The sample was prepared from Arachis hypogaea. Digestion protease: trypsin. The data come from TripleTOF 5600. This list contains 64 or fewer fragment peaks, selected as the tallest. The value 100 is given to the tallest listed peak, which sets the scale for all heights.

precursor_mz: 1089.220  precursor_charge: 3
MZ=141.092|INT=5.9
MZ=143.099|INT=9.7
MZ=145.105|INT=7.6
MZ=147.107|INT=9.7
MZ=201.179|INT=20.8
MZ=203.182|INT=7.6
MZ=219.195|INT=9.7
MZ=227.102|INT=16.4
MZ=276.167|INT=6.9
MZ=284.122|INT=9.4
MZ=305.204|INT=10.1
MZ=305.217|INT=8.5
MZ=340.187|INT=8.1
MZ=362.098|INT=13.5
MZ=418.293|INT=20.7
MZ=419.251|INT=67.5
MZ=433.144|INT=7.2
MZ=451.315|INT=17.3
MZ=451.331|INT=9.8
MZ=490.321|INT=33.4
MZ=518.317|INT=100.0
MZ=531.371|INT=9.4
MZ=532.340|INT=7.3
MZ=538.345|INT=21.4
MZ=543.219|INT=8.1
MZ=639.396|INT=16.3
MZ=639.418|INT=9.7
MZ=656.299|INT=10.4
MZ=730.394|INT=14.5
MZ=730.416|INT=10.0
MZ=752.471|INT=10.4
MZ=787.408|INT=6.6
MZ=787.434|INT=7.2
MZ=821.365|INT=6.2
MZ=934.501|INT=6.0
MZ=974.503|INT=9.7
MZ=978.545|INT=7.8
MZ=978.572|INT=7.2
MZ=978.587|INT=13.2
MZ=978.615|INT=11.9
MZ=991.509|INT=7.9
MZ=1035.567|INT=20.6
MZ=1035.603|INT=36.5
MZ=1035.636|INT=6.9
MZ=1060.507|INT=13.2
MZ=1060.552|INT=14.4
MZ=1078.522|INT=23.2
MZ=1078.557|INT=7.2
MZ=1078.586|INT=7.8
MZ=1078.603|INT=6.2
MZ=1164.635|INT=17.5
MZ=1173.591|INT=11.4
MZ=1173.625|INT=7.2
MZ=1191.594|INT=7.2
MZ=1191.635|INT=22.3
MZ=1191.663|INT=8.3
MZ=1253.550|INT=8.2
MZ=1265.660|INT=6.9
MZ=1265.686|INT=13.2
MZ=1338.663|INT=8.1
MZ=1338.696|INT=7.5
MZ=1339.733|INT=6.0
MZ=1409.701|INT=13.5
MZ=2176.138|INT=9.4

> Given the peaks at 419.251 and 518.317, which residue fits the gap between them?
Peak-to-peak difference 99.066; matches valine (V), residue mass 99.068.

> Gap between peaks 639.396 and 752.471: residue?
gap=113.075; residue=leucine or isoleucine (L/I); residue mass=113.084

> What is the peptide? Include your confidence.
[iTRAQ8plex]-NVPN[Deamidated]GFGSIFAMDDVMTEGPELTSK[iTRAQ8plex]
P(correct): 98%

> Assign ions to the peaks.
y1 = 451.315 | y2 = 538.345 | y3 = 639.396 | y4 = 752.471 | y6 = 978.572 | y7 = 1035.603 | y8 = 1164.635 | y9 = 1265.686 | b1 = 419.251 | b2 = 518.317 | b4 = 730.394 | b5 = 787.434 | b6 = 934.501 | b7 = 991.509 | b8 = 1078.557 | b9 = 1191.635 | b10 = 1338.696 | b7-NH3 = 974.503 | b8-H2O = 1060.552 | b9-H2O = 1173.625 | a2 = 490.321 | internal PE = 227.102 | internal EGP = 284.122 | internal PEL = 340.187 | internal MDD = 362.098

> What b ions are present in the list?
b1, b2, b4, b5, b6, b7, b8, b9 and b10.

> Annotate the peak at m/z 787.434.
Peak m/z 787.434 -> b5: the first 5 residues (NVPNG), charge 1+.

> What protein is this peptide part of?
Dirigent protein (Ahy_A08g040585, A0A445BZN7), residues 66 to 90 (not unique: other genes encoding it, 1).

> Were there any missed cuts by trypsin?
Zero missed sites.